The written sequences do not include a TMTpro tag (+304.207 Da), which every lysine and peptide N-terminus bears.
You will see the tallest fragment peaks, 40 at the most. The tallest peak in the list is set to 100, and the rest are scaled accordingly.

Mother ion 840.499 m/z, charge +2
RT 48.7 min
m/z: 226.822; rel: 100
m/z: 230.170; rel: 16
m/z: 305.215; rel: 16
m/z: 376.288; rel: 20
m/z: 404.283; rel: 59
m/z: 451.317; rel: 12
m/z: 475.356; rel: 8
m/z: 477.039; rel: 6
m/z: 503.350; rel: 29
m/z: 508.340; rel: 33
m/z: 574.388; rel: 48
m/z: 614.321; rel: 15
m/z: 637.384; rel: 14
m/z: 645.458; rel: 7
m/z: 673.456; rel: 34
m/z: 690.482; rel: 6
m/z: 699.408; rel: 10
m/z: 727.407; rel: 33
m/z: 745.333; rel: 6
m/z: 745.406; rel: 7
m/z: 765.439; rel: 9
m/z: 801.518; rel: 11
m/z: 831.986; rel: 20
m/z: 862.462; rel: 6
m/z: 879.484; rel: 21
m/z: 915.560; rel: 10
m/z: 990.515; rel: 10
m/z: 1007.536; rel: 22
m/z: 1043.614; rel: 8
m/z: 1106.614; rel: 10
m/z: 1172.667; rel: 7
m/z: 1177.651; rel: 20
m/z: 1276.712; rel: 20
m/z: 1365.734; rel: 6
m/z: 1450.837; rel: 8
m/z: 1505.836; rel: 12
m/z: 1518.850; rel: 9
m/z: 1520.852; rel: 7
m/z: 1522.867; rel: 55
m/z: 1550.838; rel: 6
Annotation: y1 +K (451.317); y2 +G (508.340); y3 +Q(+0.98) (637.384); y4 +Q (765.439); y5 +N (879.484); y6 +Q (1007.536); y7 +V (1106.614); y8 +A (1177.651); y9 +V (1276.712); b1 +V (404.283); b2 +V (503.350); b3 +A (574.388); b4 +V (673.456); b5 +Q (801.518); b6 +N (915.560); b7 +Q (1043.614); b8 +Q(+0.98) (1172.667); y5-NH3 (862.462); y6-NH3 (990.515); a1 (376.288); a2 (475.356); a4 (645.458); precursor-NH3++ (831.986); cleaved tag (305.215)
Best match: VVAVQNQQ(+0.98)GK [99%]
Mods: deamidation on Q8 | Formula: C61[13C]14H128N16[15N]4O22 | Calculated mass: 1678.9863 Da | Intensity explained: 60% | Bonds covered: 9 of 9 | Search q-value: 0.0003 | Observed mass: 1678.983 Da | Order not fixed by the main ion series: none

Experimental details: Protease used: trypsin. Measured on Orbitrap Fusion Lumos.